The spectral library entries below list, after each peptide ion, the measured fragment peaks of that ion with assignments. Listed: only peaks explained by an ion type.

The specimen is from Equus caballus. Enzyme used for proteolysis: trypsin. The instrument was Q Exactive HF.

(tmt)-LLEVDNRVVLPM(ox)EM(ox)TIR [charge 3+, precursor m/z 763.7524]
112.09=55 <R-NH3 immonium>
158.09=66 <y1-NH3>
175.12=338 <y1>
230.17=441 <whole tag>
271.18=43 <y2-NH3>
288.20=144 <y2>
315.26=130 <a1>
343.25=342 <b1>
372.22=70 <y3-NH3>
389.25=70 <y3>
456.34=201 <b2>
472.29=132 <y4-CH4SO>
535.31=177 <b7++>
557.39=47 <a3>
576.33=40 <b8-NH3++>
584.85=60 <b8++>
585.38=326 <b3>
601.33=46 <y5-CH4SO>
634.38=120 <b9++>
684.45=162 <b4>
690.92=231 <b10++>
713.89=402 <y12-CH4SO++>
742.42=417 <p-CH4SO+++>
745.89=55 <y12++>
799.48=999 <b5>
845.42=129 <y7-CH4SO>
877.49=36 <b13++>
913.52=40 <b6>
958.51=50 <y8-CH4SO>
1052.59=118 <b7-NH3>
1057.57=50 <y9-CH4SO>
1151.67=56 <b8-NH3>
1156.64=34 <y10-CH4SO>
1380.84=36 <b10>
Probability correct: 99%

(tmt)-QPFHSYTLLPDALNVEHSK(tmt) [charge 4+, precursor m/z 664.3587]
110.07=999 <H immonium>
136.08=92 <Y immonium>
185.09=52 <internal PD-CO>
186.12=50 <internal NV-CO>
187.14=94 <internal TL-CO>
213.09=265 <internal PD>
214.12=38 <internal NV>
215.14=96 <internal TL>
223.11=77 <internal SY-CO>
225.10=68 <internal HS>
228.13=45 <internal LN>
230.17=593 <whole tag>
247.11=51 <internal YT-H2O>
251.10=63 <internal SY>
265.12=43 <internal YT>
267.11=43 <internal EH>
284.12=404 <internal PDA>
291.68=47 <y3-H2O++>
299.17=38 <internal ALN>
300.69=133 <y3++>
326.17=36 <internal LPD>
330.23=51 <a1>
334.14=116 <internal SYT-H2O>
352.15=87 <internal SYT>
358.23=454 <b1>
370.21=385 <b4++>
376.28=325 <y1>
397.21=118 <internal LPDA>
404.72=331 <b5-H2O++>
413.72=513 <b5++>
455.28=96 <b2>
463.31=632 <y2>
471.76=61 <y6++>
486.25=169 <b6-H2O++>
495.25=122 <b6++>
511.25=124 <internal PDALN>
528.30=51 <y7++>
536.77=859 <b7-H2O++>
545.78=295 <b7++>
563.82=76 <y8++>
574.35=146 <a3>
582.36=55 <y3-H2O>
593.32=189 <b8-H2O++>
600.37=530 <y3>
602.32=155 <b8++>
602.35=585 <b3>
610.32=64 <internal PDALNV>
621.34=38 <y9++>
649.86=37 <b9-H2O++>
658.86=143 <b9++>
661.35=60 <y10-NH3++>
669.86=266 <y10++>
711.40=111 <y4-H2O>
729.41=390 <y4>
739.41=136 <b4>
764.90=42 <b11++>
826.44=64 <b5>
828.48=153 <y5>
942.52=178 <y6>
1055.61=41 <y7>
1126.64=37 <y8>
1203.64=49 <b8>
1316.71=49 <b9>
1338.72=142 <y10>
Probability correct: 99%

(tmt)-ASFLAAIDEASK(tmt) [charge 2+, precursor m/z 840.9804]
120.08=62 <F immonium>
201.12=36 <internal ID-CO>
229.12=35 <internal ID>
230.17=999 <whole tag>
273.21=149 <a1>
301.21=240 <b1>
360.24=53 <a2>
376.28=327 <y1>
388.24=226 <b2>
463.31=184 <y2>
507.31=128 <a3>
534.34=179 <y3>
535.31=328 <b3>
620.40=72 <a4>
645.38=35 <y4-H2O>
648.39=313 <b4>
663.39=250 <y4>
691.43=27 <a5>
719.43=320 <b5>
762.47=24 <a6>
778.41=196 <y5>
790.47=267 <b6>
831.98=63 <p-H2O++>
891.50=130 <y6>
903.55=97 <b7>
962.53=181 <y7>
1018.58=166 <b8>
1033.57=205 <y8>
1146.66=93 <y9>
1147.61=78 <b9>
1218.66=57 <b10>
1293.73=55 <y10>
1305.69=26 <b11>
1380.76=75 <y11>
Probability correct: 99%

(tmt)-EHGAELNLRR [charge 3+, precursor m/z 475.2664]
110.07=913 <H immonium>
112.09=215 <R-NH3 immonium>
157.11=76 <y1-H2O>
158.09=81 <y1-NH3>
167.09=37 <internal HG-CO>
175.12=999 <y1>
195.09=142 <internal HG>
201.09=36 <internal AE>
222.66=65 <y3++>
228.13=81 <internal LN>
230.17=296 <whole tag>
248.64=910 <b2++>
258.11=40 <internal GAE>
266.12=38 <internal HGA>
271.16=36 <y4-NH3++>
277.15=830 <b3++>
279.68=39 <y4++>
303.66=34 <b4-H2O++>
312.67=332 <b4++>
314.19=68 <y2-NH3>
331.22=210 <y2>
336.22=356 <y5++>
359.21=492 <b1>
377.19=434 <b5++>
384.24=40 <internal NLR>
395.17=80 <internal HGAE>
427.28=111 <y3-NH3>
433.73=43 <b6++>
444.30=39 <y3>
464.77=105 <y8++>
468.28=89 <a2>
469.26=38 <p-H2O+++>
469.60=79 <p-NH3+++>
496.27=169 <b2>
497.32=37 <internal LNLR>
524.29=122 <y9-H2O++>
524.79=195 <y9-NH3++>
533.30=340 <y9++>
541.32=342 <y4-NH3>
553.29=286 <b3>
558.35=72 <y4>
596.34=106 <a4>
624.33=213 <b4>
654.40=214 <y5-NH3>
671.43=69 <y5>
725.38=72 <a5>
753.37=204 <b5>
783.45=152 <y6-NH3>
800.47=37 <y6>
854.48=98 <y7-NH3>
911.50=243 <y8-NH3>
928.53=75 <y8>
980.50=43 <b7>
Probability correct: 99%

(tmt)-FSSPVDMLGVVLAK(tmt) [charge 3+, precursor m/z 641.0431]
120.08=758 <F immonium>
230.17=999 <whole tag>
256.17=43 <internal GVV>
312.15=144 <internal PVD>
376.28=562 <y1>
377.24=41 <b1>
447.31=675 <y2>
464.27=38 <b2>
533.29=73 <b3-H2O>
551.30=272 <b3>
560.40=513 <y3>
659.46=298 <y4>
747.42=98 <b5>
758.53=37 <y5>
815.55=139 <y6>
862.45=893 <b6>
993.49=370 <b7>
1106.57=48 <b8>
1163.60=216 <b9>
Probability correct: 99%